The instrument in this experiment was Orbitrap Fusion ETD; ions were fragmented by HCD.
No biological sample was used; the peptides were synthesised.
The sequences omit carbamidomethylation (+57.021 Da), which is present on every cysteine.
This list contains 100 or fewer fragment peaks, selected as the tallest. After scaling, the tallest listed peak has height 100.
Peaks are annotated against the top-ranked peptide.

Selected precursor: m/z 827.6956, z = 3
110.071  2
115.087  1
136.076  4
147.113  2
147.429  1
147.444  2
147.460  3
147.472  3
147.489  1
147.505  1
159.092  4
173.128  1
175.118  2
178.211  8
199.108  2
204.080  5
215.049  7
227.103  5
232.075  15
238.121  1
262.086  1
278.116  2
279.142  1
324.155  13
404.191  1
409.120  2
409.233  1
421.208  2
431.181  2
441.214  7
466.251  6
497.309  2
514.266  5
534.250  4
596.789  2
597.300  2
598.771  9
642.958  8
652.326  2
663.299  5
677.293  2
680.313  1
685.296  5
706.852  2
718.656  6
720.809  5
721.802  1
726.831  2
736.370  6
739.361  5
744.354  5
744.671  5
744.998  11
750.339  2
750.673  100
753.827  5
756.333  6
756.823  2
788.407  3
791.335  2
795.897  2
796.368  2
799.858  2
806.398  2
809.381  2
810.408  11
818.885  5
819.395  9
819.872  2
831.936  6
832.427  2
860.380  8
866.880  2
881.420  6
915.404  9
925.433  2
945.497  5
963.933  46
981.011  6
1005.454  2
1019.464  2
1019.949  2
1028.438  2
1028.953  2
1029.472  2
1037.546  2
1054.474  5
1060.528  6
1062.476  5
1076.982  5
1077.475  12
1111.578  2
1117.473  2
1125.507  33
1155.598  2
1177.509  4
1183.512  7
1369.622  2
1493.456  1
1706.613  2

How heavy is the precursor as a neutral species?
A neutral mass of 2480.065 Da follows from (m/z − 1.00728) × 3.

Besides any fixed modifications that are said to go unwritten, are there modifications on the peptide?
Modifications to report: none.

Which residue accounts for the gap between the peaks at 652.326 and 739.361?
A difference of 87.035 is observed; it matches serine (S), residue mass 87.032.

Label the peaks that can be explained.
175.118 = y1+; 409.233 = y3+; 466.251 = y4+; 652.326 = y5+; 739.361 = y6+; 810.408 = y7+; 925.433 = y8+; 1054.474 = y9+; 1183.512 = y10+; 1369.622 = y11+; 685.296 = y11++; 753.827 = y12++; 866.880 = y14++; 963.933 = y16++; 1028.438 = y17++; 1076.982 = y18++; 1125.507 = y19++; 750.673 = y19+++; 232.075 = b2+; 915.404 = b16++; 1019.464 = y17-H2O++; 1019.949 = y17-NH3++; 204.080 = a2+; 324.155 = internal-PPE; 421.208 = internal-PPEP; 744.354 = internal-PPPEHW; 110.071 = immonium H; 159.092 = immonium W; 1028.953 = y17++ 13C; 1029.472 = y17++ 13C2; 1077.475 = y18++ 13C

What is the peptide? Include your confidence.
ACPPEPPPEHWEEDASWGPHR
Probability correct: 0.99
Other candidates: none